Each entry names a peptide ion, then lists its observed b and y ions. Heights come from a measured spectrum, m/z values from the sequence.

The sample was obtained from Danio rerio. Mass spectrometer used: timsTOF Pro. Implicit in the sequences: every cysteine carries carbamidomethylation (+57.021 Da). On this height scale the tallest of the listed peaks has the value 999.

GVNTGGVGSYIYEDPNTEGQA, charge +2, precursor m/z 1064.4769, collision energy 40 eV
275.135	270	y3
372.188	297	b4
404.178	607	y4
429.209	135	b5
486.231	459	b6
505.225	661	y5
585.299	364	b7
642.321	122	b8
716.321	270	y7
729.353	351	b9
831.348	149	y8
892.416	135	b10
960.391	999	y9
1005.500	729	b11
1123.454	122	y10

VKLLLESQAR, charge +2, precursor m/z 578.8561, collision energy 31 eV
228.171	109	b2
246.156	151	y2
341.255	333	b3
374.215	364	y3
454.339	234	b4
461.247	281	y4
567.423	260	b5
590.289	635	y5
696.465	47	b6
703.373	999	y6
816.457	666	y7
911.556	213	b8
929.541	645	y8
1057.636	109	y9

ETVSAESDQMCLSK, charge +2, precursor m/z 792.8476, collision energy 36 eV
231.098	365	b2
234.145	538	y2
330.166	999	b3
347.229	317	y3
417.198	500	b4
488.235	903	b5
507.260	730	y4
617.278	624	b6
638.300	788	y5
704.310	211	b7
766.359	432	y6
819.337	355	b8
881.386	365	y7
947.395	86	b9
968.418	855	y8
1097.460	432	y9
1168.497	500	y10
1255.529	509	y11
1354.598	96	y12

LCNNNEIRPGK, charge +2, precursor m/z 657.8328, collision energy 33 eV
204.134	456	y2
274.122	561	b2
301.187	999	y3
388.165	219	b3
457.288	920	y4
502.208	359	b4
570.372	561	y5
616.251	210	b5
699.415	482	y6
745.293	315	b6
813.458	683	y7
858.377	79	b7
927.501	245	y8
1014.479	315	b8
1041.544	88	y9
1201.574	88	y10

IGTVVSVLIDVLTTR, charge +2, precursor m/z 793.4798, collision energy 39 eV
272.160	314	b3
276.167	894	y2
371.229	847	b4
377.214	457	y3
470.297	875	b5
490.298	419	y4
557.329	133	b6
589.367	200	y5
656.398	371	b7
704.394	999	y6
769.482	86	b8
817.478	904	y7
882.566	95	b9
930.562	752	y8
997.593	105	b10
1029.630	457	y9
1116.662	590	y10
1215.731	619	y11
1314.799	238	y12
1415.847	276	y13

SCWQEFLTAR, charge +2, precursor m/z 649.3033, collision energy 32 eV
246.156	375	y2
248.070	416	b2
347.204	999	y3
434.149	500	b3
460.288	766	y4
562.208	491	b4
607.356	624	y5
691.250	308	b5
736.399	325	y6
838.319	216	b6
864.457	100	y7
1050.537	166	y8

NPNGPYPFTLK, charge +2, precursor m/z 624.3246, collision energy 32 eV
260.197	210	y2
326.146	451	b3
361.245	822	y3
383.167	338	b4
508.313	242	y4
605.366	999	y5
643.283	387	b6
768.429	290	y6
865.482	419	y7
887.405	185	b8
922.503	435	y8
988.452	306	b9
1036.546	709	y9
1133.599	72	y10